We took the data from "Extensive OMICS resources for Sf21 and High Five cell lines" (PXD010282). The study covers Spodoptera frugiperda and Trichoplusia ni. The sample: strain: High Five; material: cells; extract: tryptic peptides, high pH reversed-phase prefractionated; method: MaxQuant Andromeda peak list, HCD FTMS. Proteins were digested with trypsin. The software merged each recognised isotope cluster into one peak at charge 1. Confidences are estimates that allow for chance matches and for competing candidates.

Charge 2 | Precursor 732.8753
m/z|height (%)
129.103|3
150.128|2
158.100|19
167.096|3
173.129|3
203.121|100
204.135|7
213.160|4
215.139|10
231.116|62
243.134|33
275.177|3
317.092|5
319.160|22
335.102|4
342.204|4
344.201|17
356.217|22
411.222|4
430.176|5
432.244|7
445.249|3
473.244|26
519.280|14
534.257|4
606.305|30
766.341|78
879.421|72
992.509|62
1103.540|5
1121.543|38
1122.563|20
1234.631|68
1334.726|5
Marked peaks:
204.135  y2 +GK
319.160  y3 +D
432.244  y4 +I
519.280  y5 +S
606.305  y6 +S
766.341  y7 +C[Carbamidomethyl]
879.421  y8 +L
992.509  y9 +L
1121.543  y10 +E
1234.631  y11 +L
231.116  b2 +MV
344.201  b3 +L
473.244  b4 +E
129.103  y1-18
1103.540  y10-18
203.121  a2
445.249  a4
213.160  internal VL
215.139  internal LE-28
243.134  internal LE
317.092  internal C[Carbamidomethyl]SS-18
335.102  internal C[Carbamidomethyl]SS
342.204  internal VLE
356.217  internal LEL
Interpretation: MVLELLC[Carbamidomethyl]SSIDGK, 99%
Mods: carbamidomethylation on C7
Chemical formula: C62H109N15O21S2
Theoretical neutral mass: 1463.7364 Da
Mass error: -0.2 ppm
Cleavages seen: 10 of 12
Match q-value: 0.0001
From protein: alanine transaminase (LOC113498369, A0A7E5W0R8)
Location: 215-227
Measured neutral mass: 1463.736 Da
Residues whose order the peaks leave open: M1-V2, G12-K13